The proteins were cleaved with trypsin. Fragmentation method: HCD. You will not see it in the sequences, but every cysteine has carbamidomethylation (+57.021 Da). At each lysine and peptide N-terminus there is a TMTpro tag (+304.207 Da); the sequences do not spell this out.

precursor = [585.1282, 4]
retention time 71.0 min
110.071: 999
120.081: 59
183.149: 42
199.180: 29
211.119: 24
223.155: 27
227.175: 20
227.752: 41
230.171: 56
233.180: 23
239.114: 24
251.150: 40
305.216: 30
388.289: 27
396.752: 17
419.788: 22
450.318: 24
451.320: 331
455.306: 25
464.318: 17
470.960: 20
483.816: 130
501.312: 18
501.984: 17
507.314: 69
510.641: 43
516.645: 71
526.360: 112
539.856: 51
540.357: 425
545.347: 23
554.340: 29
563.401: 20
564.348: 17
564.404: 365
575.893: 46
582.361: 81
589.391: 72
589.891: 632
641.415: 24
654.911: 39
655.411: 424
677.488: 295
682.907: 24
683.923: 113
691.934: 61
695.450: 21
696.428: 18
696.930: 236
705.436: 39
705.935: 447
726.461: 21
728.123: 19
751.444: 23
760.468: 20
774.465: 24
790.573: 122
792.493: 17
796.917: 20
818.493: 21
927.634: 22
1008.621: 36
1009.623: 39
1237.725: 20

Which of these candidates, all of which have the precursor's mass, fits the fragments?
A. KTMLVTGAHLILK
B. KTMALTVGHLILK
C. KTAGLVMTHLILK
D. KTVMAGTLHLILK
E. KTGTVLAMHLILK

Answer: C, KTAGLVMTHLILK. The number of matched b and y ions is 11 for A, 11 for B, 16 for C, 11 for D and 11 for E.

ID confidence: high
Fragment ions: immonium H = 110.071, int LI-28 = 199.180, int TH-28 = 211.119, int HL-28 = 223.155, int LI = 227.175, int TH = 239.114, int HL = 251.150, cleaved tag = 305.216, b2^2+ = 419.788, y1 = 451.320, b3^2+ = 455.306, y5^2+ = 464.318, b4^2+ = 483.816, b9^3+ = 516.645, b5^2+ = 540.357, b10^3+ = 554.340, y2 = 564.404, b6^2+ = 589.891, b7^2+ = 655.411, y3 = 677.488, b8-18^2+ = 696.930, b8^2+ = 705.935, b9^2+ = 774.465, y4 = 790.573, y5 = 927.634